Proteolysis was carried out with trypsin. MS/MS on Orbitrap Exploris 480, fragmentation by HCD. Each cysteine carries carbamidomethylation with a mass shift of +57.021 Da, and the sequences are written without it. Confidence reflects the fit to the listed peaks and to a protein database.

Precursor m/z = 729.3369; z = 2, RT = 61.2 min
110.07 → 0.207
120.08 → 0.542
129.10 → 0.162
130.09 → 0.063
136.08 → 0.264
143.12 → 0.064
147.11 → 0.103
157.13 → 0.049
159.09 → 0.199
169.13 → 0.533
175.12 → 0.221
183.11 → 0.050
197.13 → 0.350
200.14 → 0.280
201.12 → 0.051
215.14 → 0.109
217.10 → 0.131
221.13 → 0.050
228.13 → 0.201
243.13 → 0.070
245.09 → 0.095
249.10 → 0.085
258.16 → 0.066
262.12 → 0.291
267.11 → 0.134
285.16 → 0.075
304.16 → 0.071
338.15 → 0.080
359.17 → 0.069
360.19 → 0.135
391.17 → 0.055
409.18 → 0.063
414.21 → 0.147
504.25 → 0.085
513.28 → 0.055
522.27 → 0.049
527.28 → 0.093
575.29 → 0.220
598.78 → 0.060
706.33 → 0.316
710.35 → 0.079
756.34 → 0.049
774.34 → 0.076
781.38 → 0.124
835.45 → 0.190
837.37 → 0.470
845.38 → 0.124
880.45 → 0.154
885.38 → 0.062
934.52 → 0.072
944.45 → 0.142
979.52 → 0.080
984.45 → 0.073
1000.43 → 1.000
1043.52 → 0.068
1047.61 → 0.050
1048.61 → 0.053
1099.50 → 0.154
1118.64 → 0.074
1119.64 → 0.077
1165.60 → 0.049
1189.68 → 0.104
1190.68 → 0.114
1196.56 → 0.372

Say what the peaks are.
  1000.43 y9
  120.08 imm. F
  169.13 int. PV-CO
  837.37 y8
  1196.56 y11
  197.13 int. PV
  706.33 y7
  262.12 b2
  136.08 imm. Y
  175.12 y1
  575.29 y6
  1099.50 y10
  360.19 int. PVY
  245.09 b2-NH3
  504.25 y5
  359.17 b3
  598.78 y11++

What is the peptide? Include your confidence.
FNPVYMMANSGAR [99%]
Looks chimeric with: EHAALVPMYLGVR/2 at m/z 728.39, with b2 267.11, b3 338.15, b4 409.18, b5 522.27, y7 835.45, y8 934.52, y9 1047.61, y10 1118.64, y11 1189.68